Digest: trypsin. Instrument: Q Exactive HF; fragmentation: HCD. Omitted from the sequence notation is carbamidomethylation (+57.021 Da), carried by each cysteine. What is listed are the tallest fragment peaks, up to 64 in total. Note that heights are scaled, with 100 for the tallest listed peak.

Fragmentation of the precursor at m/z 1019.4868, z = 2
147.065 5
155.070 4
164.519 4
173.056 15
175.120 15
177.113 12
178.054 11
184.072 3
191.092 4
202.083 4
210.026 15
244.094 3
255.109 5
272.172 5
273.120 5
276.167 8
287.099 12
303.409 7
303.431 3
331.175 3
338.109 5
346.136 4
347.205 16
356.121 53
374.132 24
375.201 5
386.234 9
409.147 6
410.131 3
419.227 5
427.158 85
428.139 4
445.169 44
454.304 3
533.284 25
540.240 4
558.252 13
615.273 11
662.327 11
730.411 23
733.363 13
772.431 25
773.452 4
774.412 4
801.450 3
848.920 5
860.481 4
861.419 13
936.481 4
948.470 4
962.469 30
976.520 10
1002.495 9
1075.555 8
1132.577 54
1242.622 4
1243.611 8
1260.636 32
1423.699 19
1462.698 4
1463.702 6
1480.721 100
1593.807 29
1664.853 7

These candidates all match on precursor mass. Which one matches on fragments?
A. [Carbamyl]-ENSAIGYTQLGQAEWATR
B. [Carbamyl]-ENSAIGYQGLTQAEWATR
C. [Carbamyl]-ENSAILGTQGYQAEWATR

Answer: B
The matched b and y ions number 18 for A, 21 for B and 15 for C.

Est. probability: 90%
Peak annotations: y1 = 175.120, y2 = 276.167, y3 = 347.205, y4 = 533.284, y5 = 662.327, y6 = 733.363, y7 = 861.419, y8 = 962.469, y9 = 1075.555, y10 = 1132.577, y11 = 1260.636, y12 = 1423.699, y13 = 1480.721, y14 = 1593.807, y15 = 1664.853, b1 = 173.056, b2 = 287.099, b3 = 374.132, b4 = 445.169, b5 = 558.252, b6 = 615.273, y11-H2O = 1242.622, y11-NH3 = 1243.611, y13-H2O = 1462.698, y13-NH3 = 1463.702, b3-H2O = 356.121, b4-H2O = 427.158, b4-NH3 = 428.139, b5-H2O = 540.240, a3 = 346.136, NS-H2O internal = 184.072, NS internal = 202.083, NSA-H2O internal = 255.109, NSA internal = 273.120